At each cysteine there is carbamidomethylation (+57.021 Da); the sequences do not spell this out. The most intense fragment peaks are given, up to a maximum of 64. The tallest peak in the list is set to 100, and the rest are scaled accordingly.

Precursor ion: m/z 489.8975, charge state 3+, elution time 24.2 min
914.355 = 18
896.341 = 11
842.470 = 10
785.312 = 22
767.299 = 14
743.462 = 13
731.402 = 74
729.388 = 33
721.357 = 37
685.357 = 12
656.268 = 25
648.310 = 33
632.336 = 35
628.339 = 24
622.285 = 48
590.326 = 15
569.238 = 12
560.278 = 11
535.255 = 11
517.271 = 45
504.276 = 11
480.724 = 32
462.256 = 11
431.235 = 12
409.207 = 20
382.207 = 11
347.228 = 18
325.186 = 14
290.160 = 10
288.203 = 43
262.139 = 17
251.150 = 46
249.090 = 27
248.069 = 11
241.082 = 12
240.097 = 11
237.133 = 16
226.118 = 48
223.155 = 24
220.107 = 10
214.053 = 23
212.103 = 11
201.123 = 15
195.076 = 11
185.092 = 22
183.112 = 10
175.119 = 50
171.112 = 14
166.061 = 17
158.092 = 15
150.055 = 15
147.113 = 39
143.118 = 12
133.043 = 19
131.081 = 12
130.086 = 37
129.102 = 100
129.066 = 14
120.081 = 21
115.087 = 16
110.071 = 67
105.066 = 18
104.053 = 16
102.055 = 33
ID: TKPQVEESCFDK 0.99
Modifications: only the fixed ones
Molecular formula: C62H98N16O23S
Monoisotopic mass: 1466.6711 Da
Cleavages seen: 7 of 11
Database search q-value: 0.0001
Source protein: Fibronectin (FN1, A0A671XRQ1)
Observed mass: 1466.671 Da
Residues the ladder does not order: T1-V5
Marked peaks:
102.055	E immonium
120.081	F immonium
129.102	y(1)-H2O
130.086	y(1)-NH3
133.043	C(cam) immonium
147.113	y(1)
262.139	y(2)
409.207	y(3)
569.238	y(4)
656.268	y(5)
767.299	y(6)-H2O
785.312	y(6)
896.341	y(7)-H2O
914.355	y(7)

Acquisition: Sample from Sparus aurata. Recorded for this sample: material: liver; trial: net handling; time: 45 days. Peptides were produced with trypsin as the protease. Spectra from Q Exactive.